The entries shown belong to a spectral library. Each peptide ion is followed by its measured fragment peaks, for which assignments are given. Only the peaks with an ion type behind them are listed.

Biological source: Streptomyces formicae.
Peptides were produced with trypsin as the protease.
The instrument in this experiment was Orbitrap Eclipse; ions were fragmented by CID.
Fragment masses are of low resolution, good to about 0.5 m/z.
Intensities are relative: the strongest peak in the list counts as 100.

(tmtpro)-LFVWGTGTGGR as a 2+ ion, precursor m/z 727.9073
[390.22, 15] [y_4]
[418.31, 55] [b_1]
[430.16, 4] [y_5-NH3]
[537.31, 4] [a_2]
[548.21, 5] [y_6]
[565.33, 32] [b_2]
[587.27, 3] [y_7-H2O]
[588.29, 5] [y_7-NH3]
[605.35, 32] [y_7]
[664.39, 47] [b_3]
[718.94, 68] [parent-H2O^2]
[774.37, 4] [y_8-NH3]
[791.42, 51] [y_8]
[792.37, 5] [y_8+i]
[850.55, 27] [b_4]
[890.52, 30] [y_9]
[907.47, 14] [b_5]
[1008.54, 11] [b_6]
[1037.49, 100] [y_10]
[1038.48, 17] [y_10+i]
[1065.64, 4] [b_7]
[1223.62, 10] [b_9]
[1280.65, 11] [b_10]
[1281.74, 4] [b_10+i]
Posterior probability: 99%